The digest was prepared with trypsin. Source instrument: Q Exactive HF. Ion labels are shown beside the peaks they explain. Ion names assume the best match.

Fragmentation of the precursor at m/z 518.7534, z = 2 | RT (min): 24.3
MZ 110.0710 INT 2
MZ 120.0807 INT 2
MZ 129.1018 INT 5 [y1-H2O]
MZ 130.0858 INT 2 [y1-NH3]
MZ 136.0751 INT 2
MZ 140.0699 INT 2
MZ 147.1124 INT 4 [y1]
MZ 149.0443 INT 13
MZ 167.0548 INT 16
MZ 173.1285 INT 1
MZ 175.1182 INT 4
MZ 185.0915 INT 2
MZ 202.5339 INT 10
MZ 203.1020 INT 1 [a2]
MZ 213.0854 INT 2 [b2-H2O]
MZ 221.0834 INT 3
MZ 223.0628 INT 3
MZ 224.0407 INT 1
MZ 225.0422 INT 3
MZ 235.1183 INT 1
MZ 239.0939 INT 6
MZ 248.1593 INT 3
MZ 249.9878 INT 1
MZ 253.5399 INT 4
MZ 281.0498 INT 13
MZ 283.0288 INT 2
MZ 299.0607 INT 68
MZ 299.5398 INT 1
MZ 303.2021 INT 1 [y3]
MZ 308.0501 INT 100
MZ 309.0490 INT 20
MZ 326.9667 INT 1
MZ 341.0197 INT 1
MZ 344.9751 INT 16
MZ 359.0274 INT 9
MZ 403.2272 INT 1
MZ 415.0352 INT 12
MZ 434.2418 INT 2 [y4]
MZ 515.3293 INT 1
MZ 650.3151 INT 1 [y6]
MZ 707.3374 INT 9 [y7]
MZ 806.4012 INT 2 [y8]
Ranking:
#1 ETVGSEMGVK: highly likely, 90%
Error: +1.5 ppm
Cleavages seen: 6 of 9
Stretches of unproven order: E1-T2, S5-E6, G8-V9